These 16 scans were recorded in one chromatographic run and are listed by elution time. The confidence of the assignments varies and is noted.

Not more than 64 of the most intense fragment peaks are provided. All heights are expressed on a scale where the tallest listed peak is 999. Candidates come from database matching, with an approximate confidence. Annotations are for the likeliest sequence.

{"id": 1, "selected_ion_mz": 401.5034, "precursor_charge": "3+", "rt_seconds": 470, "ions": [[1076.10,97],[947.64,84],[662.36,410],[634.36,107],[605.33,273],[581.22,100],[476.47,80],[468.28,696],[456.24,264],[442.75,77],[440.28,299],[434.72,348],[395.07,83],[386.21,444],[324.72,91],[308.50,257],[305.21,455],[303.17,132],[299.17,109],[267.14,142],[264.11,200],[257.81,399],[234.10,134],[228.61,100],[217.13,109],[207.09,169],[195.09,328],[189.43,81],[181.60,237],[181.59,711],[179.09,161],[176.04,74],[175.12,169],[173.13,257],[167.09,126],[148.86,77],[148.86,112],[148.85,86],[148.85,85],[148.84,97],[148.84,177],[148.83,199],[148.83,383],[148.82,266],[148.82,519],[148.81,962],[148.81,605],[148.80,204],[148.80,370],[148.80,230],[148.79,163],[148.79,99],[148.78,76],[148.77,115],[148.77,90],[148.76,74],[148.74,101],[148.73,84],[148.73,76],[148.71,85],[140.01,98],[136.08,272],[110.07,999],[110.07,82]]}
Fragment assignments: H immonium at 110.07 | Y immonium at 136.08 | b2^2+ at 303.17 | whole tag at 305.21 | b5-H3PO4^2+ at 434.72 | a1 at 440.28 | b1 at 468.28 | b2 at 605.33 | a3 at 634.36 | b3 at 662.36
Proposed sequence: [+304.2071]-YHGHS[+79.9663]MS [80%]; alternatively other [20%]

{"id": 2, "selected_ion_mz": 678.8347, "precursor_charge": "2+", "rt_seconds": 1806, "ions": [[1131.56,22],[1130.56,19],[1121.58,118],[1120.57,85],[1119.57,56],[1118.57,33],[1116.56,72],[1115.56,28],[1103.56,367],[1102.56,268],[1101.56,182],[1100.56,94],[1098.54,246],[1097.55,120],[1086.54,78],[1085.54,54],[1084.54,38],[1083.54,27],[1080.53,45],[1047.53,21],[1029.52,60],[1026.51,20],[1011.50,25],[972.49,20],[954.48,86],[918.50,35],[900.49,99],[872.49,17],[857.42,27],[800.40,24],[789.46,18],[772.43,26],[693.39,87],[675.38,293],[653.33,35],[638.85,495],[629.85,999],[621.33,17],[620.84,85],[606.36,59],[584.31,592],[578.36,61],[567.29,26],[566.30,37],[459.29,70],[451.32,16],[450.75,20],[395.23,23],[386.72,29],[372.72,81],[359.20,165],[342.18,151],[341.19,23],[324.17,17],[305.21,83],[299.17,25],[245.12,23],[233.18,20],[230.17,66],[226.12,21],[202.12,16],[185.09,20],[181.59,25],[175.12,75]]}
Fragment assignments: y1 at 175.12 | int PS at 185.09 | int PQ at 226.12 | y2-NH3 at 245.12 | whole tag at 305.21 | y3-H2O at 341.19 | y3-NH3 at 342.18 | y3 at 359.20 | b2 at 459.29 | y5-H2O at 566.30 | y5-NH3 at 567.29 | a3 at 578.36 | y5 at 584.31 | b3 at 606.36 | precursor-H3PO4^2+ at 629.85 | y6-H3PO4 at 653.33 | b4-H3PO4 at 675.38 | b5-H3PO4 at 772.43 | y7-H3PO4 at 800.40 | y8-H3PO4 at 857.42 | b6-H3PO4 at 900.49
Proposed sequence: [+304.2071]-PGFS[+79.9663]PQPSR [99%]
Calculated monoisotopic mass: 1355.6560 Da | Order not shown by the fragments: P1-G2, P5-Q6, P7-S8

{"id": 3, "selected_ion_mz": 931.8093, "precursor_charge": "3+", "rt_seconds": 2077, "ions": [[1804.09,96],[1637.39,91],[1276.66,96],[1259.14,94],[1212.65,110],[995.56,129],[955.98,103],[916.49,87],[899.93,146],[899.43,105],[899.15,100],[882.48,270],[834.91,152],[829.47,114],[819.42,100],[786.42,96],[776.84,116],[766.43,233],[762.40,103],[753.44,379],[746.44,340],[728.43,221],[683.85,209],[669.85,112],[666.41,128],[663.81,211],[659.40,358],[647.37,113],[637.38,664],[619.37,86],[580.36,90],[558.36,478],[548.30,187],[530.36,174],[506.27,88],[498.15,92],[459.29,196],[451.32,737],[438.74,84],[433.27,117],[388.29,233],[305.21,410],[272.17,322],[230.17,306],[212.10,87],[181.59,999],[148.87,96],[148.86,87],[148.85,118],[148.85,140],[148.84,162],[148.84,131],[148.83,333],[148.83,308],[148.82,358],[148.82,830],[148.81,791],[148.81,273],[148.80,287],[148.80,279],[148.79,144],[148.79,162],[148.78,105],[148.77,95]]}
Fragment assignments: whole tag at 305.21 | b1 at 433.27 | y1 at 451.32 | y3 at 666.41 | b5^2+ at 683.85 | y4 at 753.44 | b8^2+ at 834.91 | y5 at 882.48 | b9^2+ at 899.43 | b9^2+ iso1 at 899.93 | y6 at 995.56
Proposed sequence: [+304.2071]-QK[+304.2071]Y[+79.9663]EESQSELESSQK[+304.2071] isolated at M+1 [98%]
Calculated monoisotopic mass: 2791.4099 Da | Order not shown by the fragments: K2-E5, S6-S8, S13-Q14

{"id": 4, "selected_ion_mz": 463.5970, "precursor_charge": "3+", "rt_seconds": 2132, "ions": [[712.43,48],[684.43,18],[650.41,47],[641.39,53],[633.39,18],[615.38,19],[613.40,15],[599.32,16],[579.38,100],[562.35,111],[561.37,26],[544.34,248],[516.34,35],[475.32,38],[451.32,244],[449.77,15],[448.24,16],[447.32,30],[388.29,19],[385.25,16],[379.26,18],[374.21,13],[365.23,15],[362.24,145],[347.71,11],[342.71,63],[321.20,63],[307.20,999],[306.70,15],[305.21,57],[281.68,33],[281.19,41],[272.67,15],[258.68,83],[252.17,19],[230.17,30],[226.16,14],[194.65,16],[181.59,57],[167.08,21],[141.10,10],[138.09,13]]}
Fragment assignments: y1^2+ at 226.16 | y2-NH3^2+ at 281.68 | whole tag at 305.21 | b1 at 362.24 | a2 at 447.32 | y1 at 451.32 | b2 at 475.32 | b3-H3PO4 at 544.34 | y2-H2O at 561.37 | y2-NH3 at 562.35 | y2 at 579.38 | y3-NH3 at 633.39 | b4-H3PO4 at 641.39 | y3 at 650.41 | b5-H3PO4 at 712.43
Proposed sequence: [+304.2071]-GLS[+79.9663]PAQK[+304.2071] [99%]
Calculated monoisotopic mass: 1387.7722 Da | Order not shown by the fragments: S3-P4

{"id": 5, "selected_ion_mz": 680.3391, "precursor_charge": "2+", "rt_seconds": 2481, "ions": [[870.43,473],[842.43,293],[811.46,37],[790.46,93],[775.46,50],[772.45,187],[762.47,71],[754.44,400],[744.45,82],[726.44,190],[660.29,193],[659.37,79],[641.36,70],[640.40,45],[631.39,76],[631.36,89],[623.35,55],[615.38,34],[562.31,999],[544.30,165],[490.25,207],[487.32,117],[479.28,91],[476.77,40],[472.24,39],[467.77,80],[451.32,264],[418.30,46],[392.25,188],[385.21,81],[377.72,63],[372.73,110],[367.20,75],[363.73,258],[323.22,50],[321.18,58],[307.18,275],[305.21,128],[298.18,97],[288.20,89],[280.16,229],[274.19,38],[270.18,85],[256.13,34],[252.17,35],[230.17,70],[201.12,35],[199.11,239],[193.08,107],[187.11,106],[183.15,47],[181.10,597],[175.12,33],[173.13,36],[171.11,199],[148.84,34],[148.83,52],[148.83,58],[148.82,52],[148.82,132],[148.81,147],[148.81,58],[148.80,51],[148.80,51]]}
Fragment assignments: y2 at 193.08 | int PTV-H2O at 280.16 | int PTV at 298.18 | whole tag at 305.21 | int PTVS at 385.21 | b1 at 392.25 | y5-H2O at 472.24 | b2 at 479.28 | y5 at 490.25 | b3-H3PO4 at 562.31 | precursor-H3PO4^2+ at 631.36 | b4-H3PO4 at 659.37 | b3 at 660.29 | b5-H3PO4 at 772.45 | a5 at 842.43 | b5 at 870.43
Proposed sequence: [+304.2071]-SST[+79.9663]PLPTVSS [98%]
Calculated monoisotopic mass: 1358.6655 Da | Cleavage: one end was not made by the enzyme | Order not shown by the fragments: P4-L5, P6-V8

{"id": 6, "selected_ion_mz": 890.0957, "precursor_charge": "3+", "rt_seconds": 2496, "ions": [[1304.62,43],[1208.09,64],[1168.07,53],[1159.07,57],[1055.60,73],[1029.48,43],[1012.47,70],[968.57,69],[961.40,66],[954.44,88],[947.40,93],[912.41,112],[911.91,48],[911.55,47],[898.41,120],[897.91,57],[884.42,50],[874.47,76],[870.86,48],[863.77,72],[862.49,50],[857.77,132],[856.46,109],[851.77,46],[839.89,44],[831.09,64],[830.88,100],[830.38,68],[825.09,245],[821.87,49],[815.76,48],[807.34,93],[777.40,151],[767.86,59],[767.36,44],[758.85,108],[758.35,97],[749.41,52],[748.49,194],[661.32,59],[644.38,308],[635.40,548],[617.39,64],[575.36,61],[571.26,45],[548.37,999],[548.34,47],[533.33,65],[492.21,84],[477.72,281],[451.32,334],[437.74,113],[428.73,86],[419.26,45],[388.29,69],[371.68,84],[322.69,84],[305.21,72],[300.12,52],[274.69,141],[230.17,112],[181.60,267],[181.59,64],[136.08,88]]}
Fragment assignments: Y immonium at 136.08 | y2^2+ at 274.69 | int SPN[+0.9840] at 300.12 | whole tag at 305.21 | b3-H2O^2+ at 322.69 | b1 at 419.26 | b5-H2O^2+ at 428.73 | b5^2+ at 437.74 | y1 at 451.32 | y2 at 548.37 | b2 at 575.36 | y3-H2O at 617.39 | y3 at 635.40 | b3-H2O at 644.38 | y4 at 748.49 | b12-H3PO4^2+ at 758.35 | b12-H3PO4^2+ iso1 at 758.85 | b12^2+ at 807.34 | b14-H3PO4^2+ at 830.38 | b14-H3PO4^2+ iso1 at 830.88 | b5-H2O at 856.46 | b14-NH3^2+ at 870.86 | b5 at 874.47 | precursor-NH3^3+ at 884.42 | y14^2+ at 897.91 | y14^2+ iso1 at 898.41 | y5 at 911.55 | b15-H3PO4^2+ at 911.91 | y6 at 968.57 | y7 at 1055.60
Proposed sequence: [+304.2071]-NRSPN[+0.9840]GES[+79.9663]SSPDSGYLSPK[+304.2071] [90%]
Calculated monoisotopic mass: 2667.2675 Da | Order not shown by the fragments: S3-N5, G6-D12

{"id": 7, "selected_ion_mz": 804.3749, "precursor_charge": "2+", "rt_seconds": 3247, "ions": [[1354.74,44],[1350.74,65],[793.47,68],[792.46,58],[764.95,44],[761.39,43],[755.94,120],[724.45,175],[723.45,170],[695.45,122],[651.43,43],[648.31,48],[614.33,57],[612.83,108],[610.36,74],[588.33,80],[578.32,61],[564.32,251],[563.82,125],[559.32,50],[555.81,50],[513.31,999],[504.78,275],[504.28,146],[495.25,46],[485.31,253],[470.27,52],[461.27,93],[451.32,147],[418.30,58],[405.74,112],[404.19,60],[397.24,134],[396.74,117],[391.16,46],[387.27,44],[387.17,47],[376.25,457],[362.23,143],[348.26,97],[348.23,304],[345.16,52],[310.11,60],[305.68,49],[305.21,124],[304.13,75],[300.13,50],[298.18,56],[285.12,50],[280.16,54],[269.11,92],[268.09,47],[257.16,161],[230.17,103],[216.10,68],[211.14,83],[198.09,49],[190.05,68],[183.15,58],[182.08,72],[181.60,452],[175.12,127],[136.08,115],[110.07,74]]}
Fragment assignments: H immonium at 110.07 | Y immonium at 136.08 | y1 at 182.08 | y2 at 269.11 | int PLS-H2O at 280.16 | int PLS at 298.18 | whole tag at 305.21 | a1 at 348.26 | b1 at 376.25 | b5-H2O^2+ at 396.74 | b5^2+ at 405.74 | a2 at 485.31 | b7-H3PO4^2+ at 504.28 | b2 at 513.31 | b3 at 610.36 | a4 at 695.45 | b4 at 723.45 | b5-H2O at 792.46
Proposed sequence: [+304.2071]-AHPLSQS[+79.9663]FSSY [65%]; alternatively [+304.2071]-AHPLS[+79.9663]QSFSSY [30%]

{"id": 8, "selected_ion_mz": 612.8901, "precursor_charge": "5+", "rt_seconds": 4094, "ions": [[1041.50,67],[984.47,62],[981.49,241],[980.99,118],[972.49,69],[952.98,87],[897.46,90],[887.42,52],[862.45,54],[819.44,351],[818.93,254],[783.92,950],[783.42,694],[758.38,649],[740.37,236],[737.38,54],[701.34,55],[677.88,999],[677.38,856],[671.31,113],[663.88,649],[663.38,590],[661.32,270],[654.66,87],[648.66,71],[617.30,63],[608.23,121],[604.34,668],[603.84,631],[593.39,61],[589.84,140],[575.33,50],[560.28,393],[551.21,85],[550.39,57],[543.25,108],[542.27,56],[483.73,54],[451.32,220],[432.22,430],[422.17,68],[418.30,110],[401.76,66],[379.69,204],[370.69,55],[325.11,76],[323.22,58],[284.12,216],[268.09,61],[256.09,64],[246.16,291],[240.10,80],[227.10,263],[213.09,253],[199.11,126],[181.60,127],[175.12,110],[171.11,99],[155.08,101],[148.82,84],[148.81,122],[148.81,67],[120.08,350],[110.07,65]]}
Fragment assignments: F immonium at 120.08 | int GP at 155.08 | int PT-CO at 171.11 | y1 at 175.12 | int PT at 199.11 | int PD at 213.09 | int PE at 227.10 | y2 at 246.16 | int PDA at 284.12 | y7-H2O^2+ at 370.69 | y7^2+ at 379.69 | b4^2+ at 401.76 | b1 at 418.30 | y4 at 432.22 | y9-H2O^2+ at 483.73 | y5-H2O at 542.27 | y5-NH3 at 543.25 | y5 at 560.28 | b7^2+ at 575.33 | b8^2+ at 603.84 | b8^2+ iso1 at 604.34 | y6 at 661.32 | b9^2+ at 677.38 | b9^2+ iso1 at 677.88 | y7-H2O at 740.37 | y7 at 758.38 | b11^2+ at 783.42 | b11^2+ iso1 at 783.92 | b12^2+ at 818.93 | b12^2+ iso1 at 819.44 | b13^2+ at 862.45 | y8 at 887.42 | y9 at 984.47 | y10 at 1041.50
Proposed sequence: [+304.2071]-IVERPYSGFPDASS[+79.9663]EGPEPTQGEAR [75%]; alternatively [+304.2071]-IVERPYSGFPDAS[+79.9663]SEGPEPTQGEAR [20%]

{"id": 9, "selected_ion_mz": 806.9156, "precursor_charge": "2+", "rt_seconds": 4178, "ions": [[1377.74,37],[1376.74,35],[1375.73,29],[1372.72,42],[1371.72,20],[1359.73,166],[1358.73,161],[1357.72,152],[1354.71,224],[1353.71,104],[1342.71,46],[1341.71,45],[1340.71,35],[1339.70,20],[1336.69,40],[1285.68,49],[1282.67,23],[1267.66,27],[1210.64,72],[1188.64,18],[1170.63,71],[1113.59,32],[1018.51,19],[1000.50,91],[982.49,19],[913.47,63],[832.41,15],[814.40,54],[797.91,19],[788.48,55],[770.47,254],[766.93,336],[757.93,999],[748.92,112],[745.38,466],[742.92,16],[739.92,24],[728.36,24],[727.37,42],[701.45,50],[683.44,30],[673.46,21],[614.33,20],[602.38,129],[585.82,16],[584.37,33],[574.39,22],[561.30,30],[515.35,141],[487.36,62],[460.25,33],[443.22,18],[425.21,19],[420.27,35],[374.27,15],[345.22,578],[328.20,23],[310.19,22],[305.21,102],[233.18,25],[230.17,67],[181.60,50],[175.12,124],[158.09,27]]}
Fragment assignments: y1-NH3 at 158.09 | y1 at 175.12 | whole tag at 305.21 | y3-NH3 at 328.20 | y3 at 345.22 | a1 at 374.27 | y4-NH3 at 443.22 | y4 at 460.25 | a2 at 487.36 | b2 at 515.35 | y5 at 561.30 | a3 at 574.39 | b3-H2O at 584.37 | b3 at 602.38 | a4 at 673.46 | b4-H2O at 683.44 | b4 at 701.45 | y7-H2O at 727.37 | y7-NH3 at 728.36 | y7 at 745.38 | precursor-H3PO4^2+ at 757.93 | b5-H3PO4 at 770.47 | precursor-H2O^2+ at 797.91 | y8-H3PO4 at 814.40 | y9-H3PO4 at 913.47 | y10-H3PO4 at 1000.50 | y11-H3PO4 at 1113.59 | b9-H3PO4 at 1170.63
Proposed sequence: [+304.2071]-PLSVS[+79.9663]PSTDGLR [98%]
Calculated monoisotopic mass: 1611.8194 Da | Order not shown by the fragments: P1-L2, P6-S7, G10-L11

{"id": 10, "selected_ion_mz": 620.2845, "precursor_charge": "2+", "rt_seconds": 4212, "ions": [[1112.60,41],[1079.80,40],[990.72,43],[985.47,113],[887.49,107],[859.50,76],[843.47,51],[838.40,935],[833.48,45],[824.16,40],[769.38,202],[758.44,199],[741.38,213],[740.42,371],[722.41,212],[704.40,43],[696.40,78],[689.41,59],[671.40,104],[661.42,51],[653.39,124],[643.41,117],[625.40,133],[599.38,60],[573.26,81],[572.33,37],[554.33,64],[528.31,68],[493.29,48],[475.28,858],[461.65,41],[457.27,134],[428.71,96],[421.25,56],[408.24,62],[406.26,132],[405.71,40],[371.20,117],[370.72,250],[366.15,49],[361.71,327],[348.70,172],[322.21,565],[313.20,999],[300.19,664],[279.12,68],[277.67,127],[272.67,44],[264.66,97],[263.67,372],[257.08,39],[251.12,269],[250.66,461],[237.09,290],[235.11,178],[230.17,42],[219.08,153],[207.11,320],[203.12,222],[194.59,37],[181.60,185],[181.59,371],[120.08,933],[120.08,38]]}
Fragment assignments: F immonium at 120.08 | y2-H2O at 219.08 | y2 at 237.09 | y3-H2O at 366.15 | b1 at 406.26 | b2-H3PO4 at 475.28 | b3-H3PO4 at 572.33 | b2 at 573.26 | b4-H3PO4 at 671.40 | a4 at 741.38 | b5-H3PO4 at 758.44 | b4 at 769.38 | b5-H2O at 838.40 | b6-H2O at 985.47
Proposed sequence: [+304.2071]-TS[+79.9663]PVSFMS [99%]
Calculated monoisotopic mass: 1238.5579 Da | Cleavage: one end was not made by the enzyme | Order not shown by the fragments: P3-V4, S5-F6, M7-S8

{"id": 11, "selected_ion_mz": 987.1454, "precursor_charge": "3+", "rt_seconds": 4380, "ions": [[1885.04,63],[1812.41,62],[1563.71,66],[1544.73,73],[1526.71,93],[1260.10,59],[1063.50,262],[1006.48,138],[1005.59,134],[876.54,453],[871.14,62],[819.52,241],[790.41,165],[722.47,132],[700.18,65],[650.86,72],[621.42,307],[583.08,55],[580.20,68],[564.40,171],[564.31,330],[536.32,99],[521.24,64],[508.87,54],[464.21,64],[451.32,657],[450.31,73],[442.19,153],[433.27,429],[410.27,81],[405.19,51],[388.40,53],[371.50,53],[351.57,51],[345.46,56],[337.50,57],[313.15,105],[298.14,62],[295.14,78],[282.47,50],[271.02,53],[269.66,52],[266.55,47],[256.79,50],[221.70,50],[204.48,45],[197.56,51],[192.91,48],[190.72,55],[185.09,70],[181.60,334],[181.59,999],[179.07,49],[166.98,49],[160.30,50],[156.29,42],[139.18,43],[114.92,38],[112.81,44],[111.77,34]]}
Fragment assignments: int PS at 185.09 | int PSQ-H2O at 295.14 | int PSQ at 313.15 | y5^2+ at 410.27 | b1 at 433.27 | int PSQE at 442.19 | y1 at 451.32 | a2 at 536.32 | b2 at 564.31 | y2 at 564.40 | int PS[+79.9663]SLD at 580.20 | y3 at 621.42 | y10-NH3^2+ at 650.86 | y4 at 722.47 | b4 at 790.41 | y5 at 819.52 | y6 at 876.54 | y7 at 1005.59 | b6 at 1006.48 | b7 at 1063.50 | b12-H3PO4 at 1544.73
Proposed sequence: [+304.2071]-QMPESEGPS[+79.9663]SLDPSQEGPTGLK[+304.2071] [45%]; alternatively [+304.2071]-QMPESEGPSS[+79.9663]LDPSQEGPTGLK[+304.2071] [40%]; alternatively [+304.2071]-QMPESEGPSSLDPS[+79.9663]QEGPTGLK[+304.2071] [10%]

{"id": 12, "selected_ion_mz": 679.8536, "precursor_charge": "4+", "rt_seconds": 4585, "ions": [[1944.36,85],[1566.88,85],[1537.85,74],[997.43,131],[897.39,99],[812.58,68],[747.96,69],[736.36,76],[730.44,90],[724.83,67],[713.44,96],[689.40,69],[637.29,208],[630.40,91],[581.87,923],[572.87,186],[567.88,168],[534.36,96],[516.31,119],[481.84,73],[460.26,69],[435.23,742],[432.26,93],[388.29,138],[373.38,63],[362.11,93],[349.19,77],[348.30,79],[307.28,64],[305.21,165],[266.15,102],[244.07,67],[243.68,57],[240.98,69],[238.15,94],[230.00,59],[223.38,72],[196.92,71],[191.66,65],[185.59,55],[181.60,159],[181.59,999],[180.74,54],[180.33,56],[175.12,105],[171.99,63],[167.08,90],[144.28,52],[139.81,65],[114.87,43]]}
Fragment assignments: y1 at 175.12 | whole tag at 305.21 | int PPS[+79.9663] at 362.11 | y3 at 435.23 | b2 at 516.31 | int TK[+304.2071] at 534.36 | b5-H2O^2+ at 572.87 | b5^2+ at 581.87 | b6^2+ at 630.40 | y5 at 637.29 | b8-H3PO4^2+ at 713.44 | b4 at 730.44 | y6 at 736.36 | y8 at 997.43
Proposed sequence: [+304.2071]-PNLTK[+304.2071]PPS[+79.9663]PVTC[+57.0215]VSDPYR [99%]
Calculated monoisotopic mass: 2715.3952 Da | Order not shown by the fragments: P1-N2, L3-T4, P7-V10, T11-C12, S14-D15, P16-Y17

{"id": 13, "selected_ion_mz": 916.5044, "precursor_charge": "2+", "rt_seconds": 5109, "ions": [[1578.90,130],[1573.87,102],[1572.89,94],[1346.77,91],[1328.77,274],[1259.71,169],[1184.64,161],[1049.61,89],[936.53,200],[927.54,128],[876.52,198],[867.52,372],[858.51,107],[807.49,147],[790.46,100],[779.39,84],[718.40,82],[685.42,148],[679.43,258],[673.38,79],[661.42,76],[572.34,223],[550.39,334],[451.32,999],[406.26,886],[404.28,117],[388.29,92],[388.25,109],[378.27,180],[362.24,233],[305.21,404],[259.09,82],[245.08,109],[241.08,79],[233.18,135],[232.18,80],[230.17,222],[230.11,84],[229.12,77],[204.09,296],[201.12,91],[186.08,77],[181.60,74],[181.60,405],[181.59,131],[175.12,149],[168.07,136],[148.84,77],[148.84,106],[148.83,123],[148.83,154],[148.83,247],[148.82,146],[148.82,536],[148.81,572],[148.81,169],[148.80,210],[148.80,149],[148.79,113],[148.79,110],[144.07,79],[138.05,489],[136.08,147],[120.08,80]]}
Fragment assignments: whole tag at 305.21 | a1 at 378.27 | b1 at 406.26 | y1 at 451.32 | y2 at 550.39 | b3-H3PO4 at 572.34 | y3-H2O at 661.42 | y3 at 679.43 | b4-H3PO4 at 685.42 | y4-NH3 at 790.46 | y4 at 807.49 | precursor-H3PO4^2+ at 867.52 | b6-H3PO4 at 927.54 | y5 at 936.53 | y6 at 1049.61 | b8-H3PO4 at 1184.64 | y9-H3PO4 at 1328.77
Proposed sequence: [+304.2071]-TPS[+79.9663]LLEQEVK[+304.2071] [98%]
Calculated monoisotopic mass: 1830.9989 Da | Order not shown by the fragments: P2-L4

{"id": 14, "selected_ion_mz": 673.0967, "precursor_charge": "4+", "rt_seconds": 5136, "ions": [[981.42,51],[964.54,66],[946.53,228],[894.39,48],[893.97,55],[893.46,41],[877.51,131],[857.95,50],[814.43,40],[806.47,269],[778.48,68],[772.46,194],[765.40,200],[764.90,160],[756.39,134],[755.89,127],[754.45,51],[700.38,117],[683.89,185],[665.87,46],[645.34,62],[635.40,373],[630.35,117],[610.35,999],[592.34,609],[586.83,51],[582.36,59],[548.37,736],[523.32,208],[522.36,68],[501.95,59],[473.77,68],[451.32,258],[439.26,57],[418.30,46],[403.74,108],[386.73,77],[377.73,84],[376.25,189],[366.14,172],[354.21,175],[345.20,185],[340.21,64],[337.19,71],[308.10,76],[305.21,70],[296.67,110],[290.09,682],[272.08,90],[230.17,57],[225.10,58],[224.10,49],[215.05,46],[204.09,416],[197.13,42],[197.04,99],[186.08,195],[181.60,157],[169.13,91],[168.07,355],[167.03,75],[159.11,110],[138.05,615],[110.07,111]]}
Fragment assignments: H immonium at 110.07 | int PV-CO at 169.13 | int PV at 197.13 | int HS at 225.10 | whole tag at 305.21 | b1 at 376.25 | y4-H2O^2+ at 377.73 | y4^2+ at 386.73 | y1 at 451.32 | b2 at 523.32 | y2 at 548.37 | a3 at 582.36 | y8^2+ at 586.83 | b3-H2O at 592.34 | b3 at 610.35 | y9^2+ at 630.35 | y3 at 635.40 | y10^2+ at 665.87 | y11-H3PO4^2+ at 700.38 | y4-H2O at 754.45 | y12-H3PO4^2+ at 764.90 | y12-H3PO4^2+ iso1 at 765.40 | y4 at 772.46 | a5 at 778.48 | b5 at 806.47 | y13-H3PO4^2+ at 814.43 | y14-H3PO4^2+ at 857.95 | b6 at 877.51 | y15-H3PO4^2+ at 893.46 | y15-H3PO4^2+ iso1 at 893.97 | b7-H2O at 946.53 | b7 at 964.54
Proposed sequence: [+304.2071]-AFSPVASVES[+79.9663]ASGETLHSPK[+304.2071] [95%]
Calculated monoisotopic mass: 2688.3657 Da | Cleavage: one end was not made by the enzyme | Order not shown by the fragments: P4-V5, V8-S10, G13-L16

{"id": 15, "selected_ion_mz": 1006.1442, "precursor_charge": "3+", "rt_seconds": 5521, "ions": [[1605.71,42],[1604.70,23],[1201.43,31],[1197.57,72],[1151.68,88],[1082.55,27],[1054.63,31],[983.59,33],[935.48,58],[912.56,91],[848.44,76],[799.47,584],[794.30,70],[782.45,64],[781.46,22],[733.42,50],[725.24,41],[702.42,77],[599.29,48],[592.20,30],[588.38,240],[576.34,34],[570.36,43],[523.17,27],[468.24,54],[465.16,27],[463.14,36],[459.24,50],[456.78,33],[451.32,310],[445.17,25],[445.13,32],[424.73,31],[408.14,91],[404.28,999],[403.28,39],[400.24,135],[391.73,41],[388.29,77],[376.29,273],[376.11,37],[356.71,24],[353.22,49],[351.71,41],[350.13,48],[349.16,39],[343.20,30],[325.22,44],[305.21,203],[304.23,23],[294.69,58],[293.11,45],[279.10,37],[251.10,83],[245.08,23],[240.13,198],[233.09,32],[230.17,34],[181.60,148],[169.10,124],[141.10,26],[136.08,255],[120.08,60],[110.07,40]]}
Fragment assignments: H immonium at 110.07 | F immonium at 120.08 | Y immonium at 136.08 | int PA-CO at 141.10 | int PA at 169.10 | int PAA at 240.13 | int ED at 245.08 | int YD-CO at 251.10 | int YD at 279.10 | int YE at 293.11 | y2^2+ at 294.69 | whole tag at 305.21 | y3-NH3^2+ at 343.20 | int PNH at 349.16 | int DSF at 350.13 | y3^2+ at 351.71 | int PAAL at 353.22 | a1 at 376.29 | y4-NH3^2+ at 391.73 | y4^2+ at 400.24 | b1 at 404.28 | int DYE at 408.14 | y1 at 451.32 | y5^2+ at 456.78 | int DSFD at 465.16 | int DYED at 523.17 | b3-H3PO4 at 570.36 | y8^2+ at 576.34 | y2 at 588.38 | y3 at 702.42 | b4-H3PO4 at 733.42 | y4-H2O at 781.46 | y4-NH3 at 782.45 | y4 at 799.47 | b5-H3PO4 at 848.44 | y5 at 912.56 | b6-H3PO4 at 935.48 | y6 at 983.59 | y7 at 1054.63 | b7-H3PO4 at 1082.55 | y8 at 1151.68 | b8-H3PO4 at 1197.57 | b11-H3PO4 at 1604.70 | b11-H3PO4 iso1 at 1605.71
Proposed sequence: [+304.2071]-VPS[+79.9663]YDSFDYEDYPAALPNHK[+304.2071] [99%]
Calculated monoisotopic mass: 3015.4189 Da | Order not shown by the fragments: P2-Y12

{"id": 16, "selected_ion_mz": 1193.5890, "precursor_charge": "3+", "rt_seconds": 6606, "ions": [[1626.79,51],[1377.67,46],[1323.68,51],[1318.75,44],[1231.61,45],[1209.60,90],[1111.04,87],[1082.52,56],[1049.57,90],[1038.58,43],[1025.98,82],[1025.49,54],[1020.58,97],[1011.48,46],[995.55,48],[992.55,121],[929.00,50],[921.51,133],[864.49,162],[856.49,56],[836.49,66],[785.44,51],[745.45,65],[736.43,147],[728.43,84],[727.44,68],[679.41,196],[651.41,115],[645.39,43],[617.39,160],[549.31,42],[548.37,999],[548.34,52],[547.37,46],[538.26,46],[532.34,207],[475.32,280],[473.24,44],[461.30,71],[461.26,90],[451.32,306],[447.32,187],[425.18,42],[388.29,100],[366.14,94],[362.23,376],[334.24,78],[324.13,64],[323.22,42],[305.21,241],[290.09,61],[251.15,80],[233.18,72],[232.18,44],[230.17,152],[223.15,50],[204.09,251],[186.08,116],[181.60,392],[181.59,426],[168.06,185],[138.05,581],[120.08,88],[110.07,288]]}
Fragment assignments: H immonium at 110.07 | F immonium at 120.08 | int HL-CO at 223.15 | int HL at 251.15 | whole tag at 305.21 | int GEH at 324.13 | a1 at 334.24 | b1 at 362.23 | int TGEH at 425.18 | a2 at 447.32 | y1 at 451.32 | b2 at 475.32 | b3 at 532.34 | y2 at 548.37 | y3-H3PO4 at 617.39 | a4 at 651.41 | b4 at 679.41 | b5 at 736.43 | y4-H3PO4 at 745.45 | a6 at 836.49 | b6 at 864.49 | b7 at 921.51 | b8 at 992.55 | y6-H3PO4 at 1020.58 | b18^2+ at 1025.49 | b18^2+ iso1 at 1025.98 | b9 at 1049.57 | b10 at 1209.60 | y9-H3PO4 at 1318.75
Proposed sequence: [+304.2071]-GIGFGQGAGC[+57.0215]LSTDTGEHLGLQFQQS[+79.9663]PK[+304.2071] [99%]
Calculated monoisotopic mass: 3577.7522 Da | Order not shown by the fragments: L11-H18, L19-S26

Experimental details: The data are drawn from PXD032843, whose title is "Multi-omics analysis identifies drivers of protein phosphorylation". The biological material was derived from Mus musculus. Sample details: strain: Collaborative Cross strains (mixed in multiplex); material: heart; treatment: fasted 6 hours; extract: Fe-NTA phosphopeptide enrichment; multiplexed samples: male and female mice of 58 Collaborative Cross strains plus pooled reference. Enzymatic digestion was performed using trypsin. Tandem mass spectra were obtained by HCD.